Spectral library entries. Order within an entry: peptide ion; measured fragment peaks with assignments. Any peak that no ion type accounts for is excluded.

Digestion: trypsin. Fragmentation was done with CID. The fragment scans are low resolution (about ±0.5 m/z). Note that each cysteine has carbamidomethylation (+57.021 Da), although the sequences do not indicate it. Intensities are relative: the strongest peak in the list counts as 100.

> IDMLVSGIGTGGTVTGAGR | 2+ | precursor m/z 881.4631
360.09 21 b3 or y4
461.13 35 y5
560.32 11 y6
572.18 21 b5
661.34 12 y7
716.17 21 b7
718.19 27 y8
719.18 15 y8 iso1
775.33 37 y9
801.30 19 a8
829.36 52 b8
830.38 29 b8 iso1
872.19 37 parent-H2O++
933.35 100 y11
934.33 45 y11 iso1
1044.53 14 b11
1103.44 17 y13
1190.49 47 y14
1191.44 30 y14 iso1
1289.57 12 y15
1530.66 14 b17
Certainty: almost certain

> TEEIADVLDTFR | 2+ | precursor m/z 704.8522
231.07 9 b2
322.20 13 y2
360.08 18 b3
423.15 20 y3
538.20 100 y4
539.15 36 y4 iso1
589.84 13 y10++
641.23 11 b6-H2O
651.28 64 y5
659.22 24 b6
660.14 12 b6 iso1
695.77 43 parent-H2O++
732.26 6 y6-H2O
740.25 9 b7-H2O
750.29 33 y6
751.35 18 y6 iso1
758.23 40 b7
759.25 14 b7 iso1
853.26 15 b8-H2O
871.32 51 b8
872.28 24 b8 iso1
986.33 14 b9
987.36 8 b9 iso1
1049.38 13 y9
1050.39 9 y9 iso1
1087.32 9 b10
1088.29 6 b10 iso1
1178.40 13 y10
Certainty: almost certain

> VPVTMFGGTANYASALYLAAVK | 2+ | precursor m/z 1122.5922
528.18 26 b5
664.24 26 y6
675.28 37 b6
732.23 24 b7
848.38 28 y8
935.34 57 y9
943.30 50 b10-H2O
961.41 28 b10
975.12 33 y19++
1006.46 73 y10
1075.44 22 b11
1113.59 42 parent-H2O++
1169.49 55 y11
1238.41 32 b12
1283.55 64 y12
1309.46 46 b13
1310.42 27 b13 iso1
1354.63 74 y13
1438.63 23 y14-NH3
1455.70 39 y14
1456.60 38 y14 iso1
1512.62 49 y15
1569.55 100 y16
1716.71 60 y17
1717.69 78 y17 iso1
Certainty: almost certain

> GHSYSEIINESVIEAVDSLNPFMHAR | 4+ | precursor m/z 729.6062
436.70 5 y7++
444.30 21 b8++
565.92 22 b10++
609.41 12 b11++
658.80 18 b12++
661.25 20 y5 or b6
715.58 64 b13++
743.98 30 y13++
774.11 43 b7
800.51 100 y14++
849.82 26 y15++
887.36 15 b8
888.27 6 b8 iso1
893.55 44 y16++
958.03 36 y17++
1015.11 63 y18++
Certainty: almost certain

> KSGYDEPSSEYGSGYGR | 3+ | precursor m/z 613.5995
395.12 9 y3
452.21 24 y4
453.17 10 y4 iso1
531.99 17 y10++ or b10-H2O++
539.36 22 y5
540.65 59 b10++
551.22 9 b5
580.18 13 y11++
596.28 100 y6
607.85 45 parent-H2O+++
622.29 9 b11++
650.88 29 b12++
694.79 42 b13++
759.23 32 y7
832.75 8 b16++
1080.41 11 b10
Certainty: almost certain